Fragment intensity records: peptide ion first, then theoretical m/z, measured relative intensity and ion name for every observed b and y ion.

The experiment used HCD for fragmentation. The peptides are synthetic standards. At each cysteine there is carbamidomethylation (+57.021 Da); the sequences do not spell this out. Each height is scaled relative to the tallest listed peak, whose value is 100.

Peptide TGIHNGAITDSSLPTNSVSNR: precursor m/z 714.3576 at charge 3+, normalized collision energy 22
159.076 1 b2
175.119 1 y1
289.162 1 y2
376.194 6 y3
382.706 1 b8(2+)
409.219 1 b4
433.230 2 b9(2+)
437.723 74 y8(2+)
475.262 4 y4
490.743 9 b10(2+)
494.265 8 y9(2+)
523.262 1 b5
534.259 7 b11(2+)
537.781 1 y10(2+)
562.294 5 y5
577.775 11 b12(2+)
581.297 1 y11(2+)
634.318 9 b13(2+)
638.810 1 y12(2+)
651.321 2 b7
676.337 9 y6
682.844 1 b14(2+)
689.334 1 y13(2+)
733.368 1 b15(2+)
764.405 6 b8
777.385 4 y7
781.394 1 y15(2+)
790.389 1 b16(2+)
833.905 1 b17(2+)
865.453 4 b9
874.438 100 y8
980.480 2 b10
987.522 4 y9
1067.512 1 b11
1074.554 2 y10
1154.544 8 b12
1161.586 1 y11
1267.628 13 b13
1276.613 1 y12

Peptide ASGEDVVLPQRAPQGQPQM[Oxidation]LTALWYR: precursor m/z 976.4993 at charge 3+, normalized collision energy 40
159.076 31 b2
175.119 100 y1
216.098 12 b3
338.182 24 y2
345.140 23 b4
524.262 28 y3
559.236 36 b6
637.346 17 y4
658.304 14 b7
708.383 40 y5
809.430 34 y6
817.418 8 b16(2+)
922.515 33 y7
1069.550 11 y8
1079.055 16 y18(2+)
1135.597 9 y19(2+)
1185.131 6 y20(2+)
1294.661 13 y10
1295.658 8 b24(2+)

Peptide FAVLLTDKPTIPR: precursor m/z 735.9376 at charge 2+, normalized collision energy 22
175.119 29 y1
219.113 26 b2
272.172 65 y2
318.181 60 b3
431.265 64 b4
520.809 18 y9(2+)
544.349 63 b5
577.351 60 y10(2+)
583.356 93 y5
626.885 52 y11(2+)
645.397 19 b6
662.403 10 y12(2+)
711.451 96 y6
760.424 56 b7
826.478 42 y7
888.519 19 b8
927.526 100 y8
1040.610 45 y9
1153.694 18 y10
1199.703 21 b11

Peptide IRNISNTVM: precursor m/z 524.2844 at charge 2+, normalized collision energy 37
150.058 74 y1
249.127 18 y2
270.192 7 b2
292.679 8 b5(2+)
350.174 18 y3
384.235 11 b3
400.225 14 b7(2+)
497.319 32 b4
584.352 42 b5
698.394 82 b6
799.442 100 b7
898.510 10 b8

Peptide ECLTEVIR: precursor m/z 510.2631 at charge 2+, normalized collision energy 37
175.119 39 y1
288.203 18 y2
290.081 16 b2
387.271 32 y3
516.314 40 y4
617.362 100 y5
730.446 66 y6
890.476 4 y7

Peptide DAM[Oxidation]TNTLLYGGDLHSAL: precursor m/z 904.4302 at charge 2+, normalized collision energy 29
132.102 16 y1
187.071 8 b2
334.107 45 b3
427.230 37 y4
435.154 19 b4
540.314 23 y5
549.197 9 b5
650.245 19 b6
763.329 11 b7
769.384 90 y8
932.447 100 y9
1045.531 78 y10
1158.615 40 y11
1259.663 21 y12
1474.754 9 y14

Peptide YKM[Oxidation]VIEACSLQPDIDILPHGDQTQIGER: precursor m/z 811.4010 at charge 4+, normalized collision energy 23
175.119 2 y1
292.166 2 b2
361.183 1 y3
426.220 1 b7(2+)
439.201 1 b3
474.267 2 y4
506.236 1 b8(2+)
538.269 3 b4
549.752 3 b9(2+)
570.773 1 y10(2+)
602.326 1 y5
606.294 4 b10(2+)
619.300 7 y11(2+)
635.322 29 y17(3+)
651.353 7 b5
670.323 9 b11(2+)
675.842 4 y12(2+)
678.008 2 y18(3+)
703.373 1 y6
732.384 5 y13(2+)
744.713 1 y20(3+)
780.396 5 b6
789.897 10 y14(2+)
831.432 1 y7
846.439 7 y15(2+)
851.433 3 b7
903.953 4 y16(2+)
923.779 1 b24(3+)
946.459 1 y8
952.479 100 y17(2+)
1003.480 3 y9
1011.464 3 b8
1016.508 6 y18(2+)
1073.050 2 y19(2+)
1098.496 5 b9
1116.566 2 y20(2+)
1140.539 1 y10
1196.582 1 y21(2+)
1211.580 5 b10
1237.592 14 y11
1339.638 7 b11
1350.676 2 y12

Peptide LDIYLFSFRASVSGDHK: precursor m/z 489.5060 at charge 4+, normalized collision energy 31
147.113 27 y1
229.118 65 b2
272.130 6 y5(2+)
284.172 52 y2
342.202 28 b3
456.220 7 y4
505.266 19 b4
543.252 20 y5
552.283 13 y10(2+)
595.799 63 y11(2+)
618.350 2 b5
669.333 100 y12(2+)
725.875 61 y13(2+)
765.418 2 b6
800.390 3 y8
807.407 45 y14(2+)

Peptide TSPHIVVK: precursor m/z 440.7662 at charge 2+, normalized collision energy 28
147.113 16 y1
189.087 24 b2
246.181 3 y2
298.200 8 y5(2+)
346.726 100 y6(2+)
390.242 10 y7(2+)
458.334 5 y4
595.393 6 y5
635.351 4 b6
692.445 45 y6

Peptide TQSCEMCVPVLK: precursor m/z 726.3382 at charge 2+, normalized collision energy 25
147.113 9 y1
230.114 60 b2
260.197 10 y2
317.146 9 b3
456.318 62 y4
477.176 3 b4
555.386 7 y5
606.219 3 b5
611.785 7 y10(2+)
675.814 3 y11(2+)
715.417 17 y6
846.458 19 y7
897.290 2 b7
975.500 20 y8
996.358 9 b8
1135.531 24 y9
1222.563 100 y10
1305.564 2 b11

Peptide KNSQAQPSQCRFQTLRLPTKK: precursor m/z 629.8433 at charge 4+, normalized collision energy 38
147.113 47 y1
243.145 11 b2
265.140 2 b5(2+)
275.208 10 y2
330.177 4 b3
458.236 6 b4
473.308 9 y4
529.273 9 b5
586.392 3 y5
620.681 8 y15(3+)
644.327 3 b16(3+)
657.331 10 b6
742.493 3 y6
774.446 7 y12(2+)
790.753 6 b20(3+)
838.475 8 y13(2+)
881.991 11 y14(2+)
930.517 100 y15(2+)
956.625 3 y8
994.547 15 y16(2+)
1022.529 4 b17(2+)
1030.065 23 y17(2+)
1094.094 3 y18(2+)
1121.579 10 b19(2+)